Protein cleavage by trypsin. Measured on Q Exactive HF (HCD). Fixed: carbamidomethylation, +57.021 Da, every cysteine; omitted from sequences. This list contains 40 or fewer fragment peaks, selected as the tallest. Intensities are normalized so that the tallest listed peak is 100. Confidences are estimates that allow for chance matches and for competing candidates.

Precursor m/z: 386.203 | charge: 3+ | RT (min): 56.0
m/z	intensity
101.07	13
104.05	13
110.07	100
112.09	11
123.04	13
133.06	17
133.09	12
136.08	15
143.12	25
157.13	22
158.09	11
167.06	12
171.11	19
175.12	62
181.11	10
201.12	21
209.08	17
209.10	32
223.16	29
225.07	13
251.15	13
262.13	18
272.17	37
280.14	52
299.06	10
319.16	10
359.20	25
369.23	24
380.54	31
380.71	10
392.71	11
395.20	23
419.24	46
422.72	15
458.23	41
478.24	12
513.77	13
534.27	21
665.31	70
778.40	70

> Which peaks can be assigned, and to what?
- 175.12: y1
- 419.24: y3
- 534.27: y4
- 665.31: y5
- 778.40: y6
- 458.23: y7^2+
- 171.11: b2
- 158.09: y1-NH3
- 143.12: a2
- 181.11: internal-AH-CO
- 209.10: internal-AH
- 223.16: internal-HI-CO
- 251.15: internal-HI
- 280.14: internal-AAH
- 104.05: imm M
- 110.07: imm H
- 112.09: imm R-NH3

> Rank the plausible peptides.
VAAHIMDLMR
Chance of being right: 99%